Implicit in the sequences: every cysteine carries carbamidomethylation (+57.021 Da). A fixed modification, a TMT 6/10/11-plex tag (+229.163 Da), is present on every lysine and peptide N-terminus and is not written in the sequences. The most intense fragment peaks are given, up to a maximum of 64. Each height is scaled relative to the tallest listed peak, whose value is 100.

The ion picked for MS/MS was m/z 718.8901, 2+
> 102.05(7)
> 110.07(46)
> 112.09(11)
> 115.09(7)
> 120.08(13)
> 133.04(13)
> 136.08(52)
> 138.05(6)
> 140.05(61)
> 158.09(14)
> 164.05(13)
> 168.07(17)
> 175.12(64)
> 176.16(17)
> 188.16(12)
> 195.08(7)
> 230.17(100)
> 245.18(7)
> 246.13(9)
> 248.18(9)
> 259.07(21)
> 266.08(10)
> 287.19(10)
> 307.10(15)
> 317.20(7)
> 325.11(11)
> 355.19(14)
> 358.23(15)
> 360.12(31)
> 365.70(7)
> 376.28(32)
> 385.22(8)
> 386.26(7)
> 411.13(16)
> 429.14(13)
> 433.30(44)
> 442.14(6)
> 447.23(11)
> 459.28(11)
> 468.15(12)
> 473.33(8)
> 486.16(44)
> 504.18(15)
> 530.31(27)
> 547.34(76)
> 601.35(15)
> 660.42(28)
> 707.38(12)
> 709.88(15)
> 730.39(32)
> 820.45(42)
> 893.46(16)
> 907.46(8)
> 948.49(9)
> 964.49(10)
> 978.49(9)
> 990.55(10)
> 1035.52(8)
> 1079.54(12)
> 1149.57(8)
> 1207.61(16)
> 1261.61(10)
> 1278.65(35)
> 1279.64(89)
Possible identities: {"GATAAEYAANLR": "99%"}
Mods: only the fixed ones
Precursor error: +2.4 ppm
Matched intensity: 35%
Species: Nematostella vectensis
Order not shown by the fragments: none
Explained peaks: tag ion 230.17, y1 175.12, immonium Y 136.08, b6 730.39, b4 530.31, b7 893.46, precursor-H2O 2+ 709.88, b2 358.23, b5 601.35, y1-NH3 158.09, y6 707.38, y10 1079.54, immonium R-NH3 112.09, b3 459.28, b8 964.49, b1 287.19, y9 978.49, b10 1149.57, y3-NH3 385.22, b9 1035.52, y8 907.46, immonium E 102.05

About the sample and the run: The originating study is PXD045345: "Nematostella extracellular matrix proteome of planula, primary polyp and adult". The sample derives from Nematostella vectensis. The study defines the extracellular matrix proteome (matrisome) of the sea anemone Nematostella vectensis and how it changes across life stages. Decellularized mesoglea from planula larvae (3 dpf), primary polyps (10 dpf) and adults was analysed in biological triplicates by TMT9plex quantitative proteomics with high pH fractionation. Sample conditions: material: decellularized mesoglea (extracellular matrix). The proteins had been digested by trypsin. Spectrometer: Q Exactive.